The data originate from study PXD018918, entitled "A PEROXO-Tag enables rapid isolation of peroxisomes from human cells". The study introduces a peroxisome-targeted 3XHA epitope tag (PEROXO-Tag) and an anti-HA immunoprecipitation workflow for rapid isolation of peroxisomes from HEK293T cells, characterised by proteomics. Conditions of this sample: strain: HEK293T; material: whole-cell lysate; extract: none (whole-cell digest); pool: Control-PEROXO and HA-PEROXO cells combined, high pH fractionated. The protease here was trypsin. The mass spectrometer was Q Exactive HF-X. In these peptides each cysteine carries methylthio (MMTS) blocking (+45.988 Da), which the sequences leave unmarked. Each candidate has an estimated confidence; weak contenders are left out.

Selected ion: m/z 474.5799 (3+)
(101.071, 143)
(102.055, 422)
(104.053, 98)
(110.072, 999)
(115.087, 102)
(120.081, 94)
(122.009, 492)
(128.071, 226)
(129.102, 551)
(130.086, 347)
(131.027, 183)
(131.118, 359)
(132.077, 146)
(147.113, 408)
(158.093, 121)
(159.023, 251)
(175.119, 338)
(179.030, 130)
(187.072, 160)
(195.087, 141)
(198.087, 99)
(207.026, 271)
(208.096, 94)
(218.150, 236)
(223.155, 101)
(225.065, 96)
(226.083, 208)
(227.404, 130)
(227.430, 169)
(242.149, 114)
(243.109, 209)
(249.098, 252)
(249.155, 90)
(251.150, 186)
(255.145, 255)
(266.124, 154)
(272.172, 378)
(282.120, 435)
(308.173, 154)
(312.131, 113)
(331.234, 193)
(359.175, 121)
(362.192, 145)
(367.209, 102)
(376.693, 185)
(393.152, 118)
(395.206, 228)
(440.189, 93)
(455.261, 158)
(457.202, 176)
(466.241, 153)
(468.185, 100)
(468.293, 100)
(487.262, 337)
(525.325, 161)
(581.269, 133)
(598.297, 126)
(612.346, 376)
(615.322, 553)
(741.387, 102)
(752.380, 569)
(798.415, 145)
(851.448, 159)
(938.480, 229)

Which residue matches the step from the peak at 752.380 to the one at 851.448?
A residue mass of 99.068, that of valine (V), matches the observed gap of 99.068.

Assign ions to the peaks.
immonium Q 101.071, immonium H 110.072, y1-17 158.093, y1 175.119, b2 242.149, y2-17 255.145, y2 272.172, y6(2+) 376.693, b7-18(2+) 395.206, b4-18 466.241, y4 487.262, y5-17 598.297, y5 615.322, y6 752.380, y7 851.448, y8 938.480

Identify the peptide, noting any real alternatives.
LQNQSVHQSQPR
How sure: 99%

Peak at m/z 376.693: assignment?
The ion y6(2+) gives the peak at m/z 376.693; it corresponds to the last 6 residues (HQSQPR), charge 2+.